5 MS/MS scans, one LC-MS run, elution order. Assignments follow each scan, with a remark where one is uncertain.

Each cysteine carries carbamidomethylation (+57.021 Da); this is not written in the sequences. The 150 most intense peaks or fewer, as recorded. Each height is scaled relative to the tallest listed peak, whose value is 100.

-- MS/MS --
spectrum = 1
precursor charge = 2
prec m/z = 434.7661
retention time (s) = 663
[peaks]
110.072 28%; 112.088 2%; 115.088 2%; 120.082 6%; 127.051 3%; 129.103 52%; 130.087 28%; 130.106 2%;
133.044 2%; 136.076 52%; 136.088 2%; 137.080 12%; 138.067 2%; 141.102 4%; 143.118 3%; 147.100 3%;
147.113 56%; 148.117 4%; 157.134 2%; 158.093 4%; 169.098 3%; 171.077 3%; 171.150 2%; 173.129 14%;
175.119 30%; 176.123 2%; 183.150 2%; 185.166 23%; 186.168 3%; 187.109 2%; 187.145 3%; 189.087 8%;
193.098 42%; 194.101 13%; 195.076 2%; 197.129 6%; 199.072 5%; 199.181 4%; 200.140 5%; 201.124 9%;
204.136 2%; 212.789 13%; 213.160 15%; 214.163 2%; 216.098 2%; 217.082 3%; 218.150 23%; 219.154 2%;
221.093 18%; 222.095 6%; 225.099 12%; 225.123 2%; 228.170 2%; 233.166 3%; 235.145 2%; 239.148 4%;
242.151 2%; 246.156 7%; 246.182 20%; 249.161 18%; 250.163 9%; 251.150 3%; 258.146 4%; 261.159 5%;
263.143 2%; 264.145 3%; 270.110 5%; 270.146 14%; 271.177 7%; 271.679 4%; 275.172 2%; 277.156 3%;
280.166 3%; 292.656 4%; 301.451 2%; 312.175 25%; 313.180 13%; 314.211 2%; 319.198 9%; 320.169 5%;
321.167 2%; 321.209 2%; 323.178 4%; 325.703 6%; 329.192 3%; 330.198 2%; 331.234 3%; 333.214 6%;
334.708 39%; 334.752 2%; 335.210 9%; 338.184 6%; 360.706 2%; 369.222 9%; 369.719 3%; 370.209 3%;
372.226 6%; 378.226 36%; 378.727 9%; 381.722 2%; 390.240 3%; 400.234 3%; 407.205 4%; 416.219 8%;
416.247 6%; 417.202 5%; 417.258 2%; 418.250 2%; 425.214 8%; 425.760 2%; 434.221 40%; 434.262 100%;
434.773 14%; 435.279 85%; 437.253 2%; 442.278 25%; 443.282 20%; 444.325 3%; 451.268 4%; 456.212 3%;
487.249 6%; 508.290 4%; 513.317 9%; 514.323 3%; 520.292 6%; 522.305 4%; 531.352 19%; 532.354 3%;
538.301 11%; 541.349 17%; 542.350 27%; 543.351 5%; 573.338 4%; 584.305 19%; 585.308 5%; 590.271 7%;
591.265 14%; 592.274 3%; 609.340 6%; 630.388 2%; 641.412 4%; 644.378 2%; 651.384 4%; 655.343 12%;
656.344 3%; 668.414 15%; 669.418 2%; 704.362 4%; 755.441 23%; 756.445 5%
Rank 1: HISISALK
Estimated probability: 60%
Explained peaks: 110.072 imm H; 129.103 y1-18; 130.087 y1-17; 130.106 y1-18 13C; 147.113 y1; 148.117 y1 13C; 201.124 y4-17^2+; 251.150 b2; 314.211 y3-17; 320.169 b3-18; 331.234 y3; 338.184 b3; 425.760 precursor-18^2+; 451.268 b4; 520.292 b5-18; 531.352 y5; 532.354 y5 13C; 538.301 b5; 609.340 b6

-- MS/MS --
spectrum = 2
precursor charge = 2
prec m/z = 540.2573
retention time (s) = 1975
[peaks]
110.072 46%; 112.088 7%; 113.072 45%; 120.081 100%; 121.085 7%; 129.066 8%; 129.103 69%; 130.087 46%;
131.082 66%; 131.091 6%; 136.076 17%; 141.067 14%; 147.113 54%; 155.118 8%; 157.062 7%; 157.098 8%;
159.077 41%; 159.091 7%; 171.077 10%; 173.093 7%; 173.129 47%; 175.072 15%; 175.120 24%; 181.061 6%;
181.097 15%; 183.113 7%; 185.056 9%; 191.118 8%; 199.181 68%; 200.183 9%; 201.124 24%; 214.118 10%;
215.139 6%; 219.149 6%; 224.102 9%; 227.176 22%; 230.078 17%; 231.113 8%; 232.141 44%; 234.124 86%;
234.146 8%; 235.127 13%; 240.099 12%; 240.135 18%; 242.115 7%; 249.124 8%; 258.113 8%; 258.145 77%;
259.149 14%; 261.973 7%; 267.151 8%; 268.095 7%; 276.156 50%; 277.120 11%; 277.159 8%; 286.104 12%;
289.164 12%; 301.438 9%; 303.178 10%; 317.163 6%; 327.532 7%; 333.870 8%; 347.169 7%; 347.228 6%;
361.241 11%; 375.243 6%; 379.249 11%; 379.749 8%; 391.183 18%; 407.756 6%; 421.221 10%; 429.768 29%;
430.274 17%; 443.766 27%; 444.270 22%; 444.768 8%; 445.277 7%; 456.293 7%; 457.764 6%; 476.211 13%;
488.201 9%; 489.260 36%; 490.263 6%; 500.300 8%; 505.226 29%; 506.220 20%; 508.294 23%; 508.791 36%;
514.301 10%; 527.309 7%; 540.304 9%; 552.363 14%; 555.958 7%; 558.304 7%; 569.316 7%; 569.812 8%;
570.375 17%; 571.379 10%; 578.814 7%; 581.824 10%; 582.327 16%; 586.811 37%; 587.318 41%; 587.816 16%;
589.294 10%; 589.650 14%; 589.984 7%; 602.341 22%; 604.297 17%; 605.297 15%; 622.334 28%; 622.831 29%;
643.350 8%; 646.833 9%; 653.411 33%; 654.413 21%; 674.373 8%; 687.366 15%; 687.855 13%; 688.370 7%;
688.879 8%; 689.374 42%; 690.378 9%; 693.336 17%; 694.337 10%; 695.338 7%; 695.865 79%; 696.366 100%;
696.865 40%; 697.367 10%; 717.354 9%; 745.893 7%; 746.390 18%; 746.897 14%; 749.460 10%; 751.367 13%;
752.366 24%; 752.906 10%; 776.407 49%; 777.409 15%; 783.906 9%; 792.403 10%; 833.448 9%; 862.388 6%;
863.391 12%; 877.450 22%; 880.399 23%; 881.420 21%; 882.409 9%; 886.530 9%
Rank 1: DSTSSLWQR
Estimated probability: 90%
PTMs: none | Intensity explained: 10% | Source protein: Apolipoprotein C-IV (apoc4, B3DFS8) | Protein positions: 80-88 | Order not fixed by the main ion series: D1-S2
Explained peaks: 112.088 imm R-17; 159.091 imm W; 175.072 a2; 175.120 y1; 185.056 b2-18; 286.104 b3-18; 303.178 y2; 489.260 y3; 490.263 y3 13C; 602.341 y4; 689.374 y5; 690.378 y5 13C; 776.407 y6; 777.409 y6 13C; 877.450 y7

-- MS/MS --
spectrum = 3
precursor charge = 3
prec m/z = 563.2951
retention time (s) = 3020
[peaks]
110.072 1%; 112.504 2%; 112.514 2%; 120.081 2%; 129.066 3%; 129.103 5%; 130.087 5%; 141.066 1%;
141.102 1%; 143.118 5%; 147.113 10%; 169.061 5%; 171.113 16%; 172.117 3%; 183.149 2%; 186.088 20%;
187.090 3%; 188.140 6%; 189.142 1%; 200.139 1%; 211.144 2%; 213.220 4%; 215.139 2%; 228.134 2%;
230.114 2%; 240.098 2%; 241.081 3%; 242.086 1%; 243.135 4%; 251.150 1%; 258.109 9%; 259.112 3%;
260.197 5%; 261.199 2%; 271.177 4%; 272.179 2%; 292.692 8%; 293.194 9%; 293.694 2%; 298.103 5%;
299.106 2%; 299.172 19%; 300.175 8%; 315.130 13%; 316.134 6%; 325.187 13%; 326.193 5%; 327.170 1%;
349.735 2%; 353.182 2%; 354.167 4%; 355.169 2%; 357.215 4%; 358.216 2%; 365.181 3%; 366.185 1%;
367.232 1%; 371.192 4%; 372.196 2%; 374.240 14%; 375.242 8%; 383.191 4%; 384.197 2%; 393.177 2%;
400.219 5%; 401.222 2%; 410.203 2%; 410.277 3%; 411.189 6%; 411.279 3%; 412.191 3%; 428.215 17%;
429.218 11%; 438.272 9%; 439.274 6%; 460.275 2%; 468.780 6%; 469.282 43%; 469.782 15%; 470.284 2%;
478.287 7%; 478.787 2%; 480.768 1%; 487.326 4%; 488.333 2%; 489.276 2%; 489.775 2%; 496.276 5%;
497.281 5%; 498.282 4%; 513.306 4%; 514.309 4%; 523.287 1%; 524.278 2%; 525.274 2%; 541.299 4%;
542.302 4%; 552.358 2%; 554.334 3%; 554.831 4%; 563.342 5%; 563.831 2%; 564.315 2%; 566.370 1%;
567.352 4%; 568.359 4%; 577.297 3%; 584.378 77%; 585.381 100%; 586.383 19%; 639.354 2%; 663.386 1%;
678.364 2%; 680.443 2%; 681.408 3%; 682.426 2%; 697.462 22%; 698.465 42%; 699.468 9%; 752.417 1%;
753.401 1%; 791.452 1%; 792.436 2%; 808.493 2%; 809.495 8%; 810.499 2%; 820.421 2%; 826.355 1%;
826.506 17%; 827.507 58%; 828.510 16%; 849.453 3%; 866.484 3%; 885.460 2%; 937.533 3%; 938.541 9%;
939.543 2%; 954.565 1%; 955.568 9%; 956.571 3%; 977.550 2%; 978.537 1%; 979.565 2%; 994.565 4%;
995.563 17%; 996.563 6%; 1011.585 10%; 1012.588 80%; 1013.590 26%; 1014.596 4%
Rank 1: HTHTQELEQPINLK
Estimated probability: 60%
Explained peaks: 110.072 imm H; 129.103 y1-18; 130.087 y1-17; 147.113 y1; 260.197 y2; 261.199 y2 13C; 292.692 y5^2+; 357.215 y3-17; 374.240 y3; 468.780 y8-18^2+; 487.326 y4; 488.333 y4 13C; 567.352 y5-17; 584.378 y5; 937.533 y8-17; 954.565 y8

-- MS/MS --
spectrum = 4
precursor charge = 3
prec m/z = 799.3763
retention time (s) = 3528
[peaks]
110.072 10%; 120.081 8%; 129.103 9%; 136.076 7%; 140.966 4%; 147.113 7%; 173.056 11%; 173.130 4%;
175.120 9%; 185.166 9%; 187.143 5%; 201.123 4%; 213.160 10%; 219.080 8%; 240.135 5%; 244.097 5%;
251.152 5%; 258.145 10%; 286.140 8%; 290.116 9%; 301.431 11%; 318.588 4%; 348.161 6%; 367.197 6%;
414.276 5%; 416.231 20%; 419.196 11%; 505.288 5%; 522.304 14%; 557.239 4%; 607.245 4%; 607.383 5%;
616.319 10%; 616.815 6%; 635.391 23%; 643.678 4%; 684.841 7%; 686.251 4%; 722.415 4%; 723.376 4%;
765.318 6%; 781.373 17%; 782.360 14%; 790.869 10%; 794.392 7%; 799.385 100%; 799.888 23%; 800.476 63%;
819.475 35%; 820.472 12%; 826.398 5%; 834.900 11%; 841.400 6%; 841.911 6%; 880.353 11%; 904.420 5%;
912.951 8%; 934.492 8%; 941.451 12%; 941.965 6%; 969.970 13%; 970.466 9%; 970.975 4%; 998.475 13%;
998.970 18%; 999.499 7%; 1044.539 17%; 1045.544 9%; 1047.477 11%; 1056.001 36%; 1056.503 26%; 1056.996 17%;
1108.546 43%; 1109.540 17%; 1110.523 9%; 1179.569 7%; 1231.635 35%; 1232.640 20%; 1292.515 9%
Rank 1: no reliable match

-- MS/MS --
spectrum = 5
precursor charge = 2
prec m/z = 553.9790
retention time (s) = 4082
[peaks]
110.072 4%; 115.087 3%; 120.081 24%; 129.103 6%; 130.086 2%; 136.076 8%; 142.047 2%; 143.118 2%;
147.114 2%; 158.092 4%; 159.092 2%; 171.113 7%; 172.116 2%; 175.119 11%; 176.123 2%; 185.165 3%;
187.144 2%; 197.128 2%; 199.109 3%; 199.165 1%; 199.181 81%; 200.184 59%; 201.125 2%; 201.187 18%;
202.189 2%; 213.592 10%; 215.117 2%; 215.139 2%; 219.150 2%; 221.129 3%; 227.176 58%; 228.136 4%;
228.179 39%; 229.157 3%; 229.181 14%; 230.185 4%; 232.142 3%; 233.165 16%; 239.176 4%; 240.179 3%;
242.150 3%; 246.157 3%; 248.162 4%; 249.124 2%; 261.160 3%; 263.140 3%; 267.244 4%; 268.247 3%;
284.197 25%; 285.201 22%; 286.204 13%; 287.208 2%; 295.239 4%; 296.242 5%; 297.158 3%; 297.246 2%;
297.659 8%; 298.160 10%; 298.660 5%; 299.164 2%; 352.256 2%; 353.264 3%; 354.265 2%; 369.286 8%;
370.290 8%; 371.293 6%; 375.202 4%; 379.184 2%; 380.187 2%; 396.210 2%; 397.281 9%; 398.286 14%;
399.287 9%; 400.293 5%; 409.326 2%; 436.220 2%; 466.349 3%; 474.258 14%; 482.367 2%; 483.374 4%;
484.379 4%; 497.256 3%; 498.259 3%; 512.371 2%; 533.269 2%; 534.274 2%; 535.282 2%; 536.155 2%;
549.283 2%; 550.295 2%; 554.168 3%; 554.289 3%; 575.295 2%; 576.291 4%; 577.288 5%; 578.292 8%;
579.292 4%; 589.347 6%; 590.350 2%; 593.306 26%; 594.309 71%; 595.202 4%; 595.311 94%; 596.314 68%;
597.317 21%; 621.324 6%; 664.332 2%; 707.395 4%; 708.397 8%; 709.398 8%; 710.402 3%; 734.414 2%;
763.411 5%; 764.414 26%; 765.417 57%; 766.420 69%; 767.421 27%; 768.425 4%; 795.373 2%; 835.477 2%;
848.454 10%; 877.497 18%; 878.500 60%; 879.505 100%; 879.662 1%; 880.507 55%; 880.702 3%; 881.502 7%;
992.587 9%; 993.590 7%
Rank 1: none found

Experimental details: Taxon: Danio rerio. Sample details: material: gastrointestinal tract. Protein digestion was performed with trypsin. Measured on Q Exactive HF (HCD).